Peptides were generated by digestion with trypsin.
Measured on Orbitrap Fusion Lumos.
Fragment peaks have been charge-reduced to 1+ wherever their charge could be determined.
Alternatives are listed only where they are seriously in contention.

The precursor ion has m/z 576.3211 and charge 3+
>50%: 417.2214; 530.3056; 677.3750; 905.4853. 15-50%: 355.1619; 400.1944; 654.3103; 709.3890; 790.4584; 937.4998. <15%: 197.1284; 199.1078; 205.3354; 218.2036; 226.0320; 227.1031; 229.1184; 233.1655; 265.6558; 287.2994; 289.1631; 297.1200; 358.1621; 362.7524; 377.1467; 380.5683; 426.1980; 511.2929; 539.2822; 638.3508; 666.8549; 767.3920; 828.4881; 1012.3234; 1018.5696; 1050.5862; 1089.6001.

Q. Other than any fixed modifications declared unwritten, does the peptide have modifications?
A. Nope.

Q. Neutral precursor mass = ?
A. The expression (m/z − 1.00728) × 3 evaluates to 1725.941 Da.

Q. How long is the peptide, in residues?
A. A total of 15 residues.

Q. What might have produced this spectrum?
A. LGLPEQALDLFLQNR
Conf.: 0.99

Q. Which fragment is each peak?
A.
- PE-CO internal, 199.1078
- PE internal, 227.1031
- LD internal, 229.1184
- y4++, 265.6558
- y2, 289.1631
- PEQ internal, 355.1619
- y3-NH3, 400.1944
- y3, 417.2214
- PEQA internal, 426.1980
- y4, 530.3056
- PEQAL internal, 539.2822
- b6, 638.3508
- PEQALD internal, 654.3103
- y5, 677.3750
- b7, 709.3890
- y6, 790.4584
- y7, 905.4853
- b9, 937.4998
- y8, 1018.5696
- b10, 1050.5862
- y9, 1089.6001

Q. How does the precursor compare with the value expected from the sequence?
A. Against the calculated m/z of 576.3211, the error is +0.1 ppm.